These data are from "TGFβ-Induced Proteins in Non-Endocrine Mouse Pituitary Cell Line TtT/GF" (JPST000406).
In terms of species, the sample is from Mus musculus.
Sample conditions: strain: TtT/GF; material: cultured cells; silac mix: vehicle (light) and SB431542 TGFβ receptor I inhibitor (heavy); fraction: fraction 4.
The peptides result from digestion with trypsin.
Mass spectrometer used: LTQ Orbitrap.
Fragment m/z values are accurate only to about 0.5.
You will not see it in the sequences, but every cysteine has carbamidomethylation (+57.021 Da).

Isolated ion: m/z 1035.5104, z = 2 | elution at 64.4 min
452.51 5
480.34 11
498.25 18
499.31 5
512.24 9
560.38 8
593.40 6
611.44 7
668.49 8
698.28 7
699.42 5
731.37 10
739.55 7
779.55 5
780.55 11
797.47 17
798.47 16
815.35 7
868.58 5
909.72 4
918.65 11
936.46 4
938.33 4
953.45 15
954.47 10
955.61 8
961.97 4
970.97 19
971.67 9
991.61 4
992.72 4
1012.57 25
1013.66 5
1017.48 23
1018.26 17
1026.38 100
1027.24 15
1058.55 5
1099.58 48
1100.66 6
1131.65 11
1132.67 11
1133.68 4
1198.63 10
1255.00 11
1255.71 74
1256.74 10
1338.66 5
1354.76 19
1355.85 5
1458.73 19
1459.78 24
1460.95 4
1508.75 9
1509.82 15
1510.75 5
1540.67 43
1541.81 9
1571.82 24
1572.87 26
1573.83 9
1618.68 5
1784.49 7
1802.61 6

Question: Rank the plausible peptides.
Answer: GTNTGVWVGVSGSEASEALSR[Label:13C(6)], 99%

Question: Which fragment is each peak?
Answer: 452.51 y4, 512.24 b6-H2O, 668.49 y6, 698.28 b7-H2O, 739.55 y7, 797.47 b8-H2O, 815.35 b8, 868.58 y8, 953.45 b10-H2O, 954.47 b10-H2O+i, 971.67 b10, 1012.57 y10, 1013.66 y10+i, 1026.38 prec-H2O²⁺, 1058.55 b11, 1099.58 y11, 1100.66 y11+i, 1198.63 y12, 1255.71 y13, 1256.74 y13+i, 1354.76 y14, 1355.85 y14+i, 1540.67 y15, 1541.81 y15+i, 1618.68 b17

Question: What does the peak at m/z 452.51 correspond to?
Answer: m/z 452.51 represents y4, namely the last 4 residues (ALSR), charge 1+.

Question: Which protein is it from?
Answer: Fatty acid synthase (Fasn, P19096), residues 102 to 122.

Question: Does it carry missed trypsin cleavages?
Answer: Count: 0.

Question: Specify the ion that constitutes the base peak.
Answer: Ion: prec-H2O²⁺. m/z: 1026.38. Corresponds to the whole peptide after loss of water.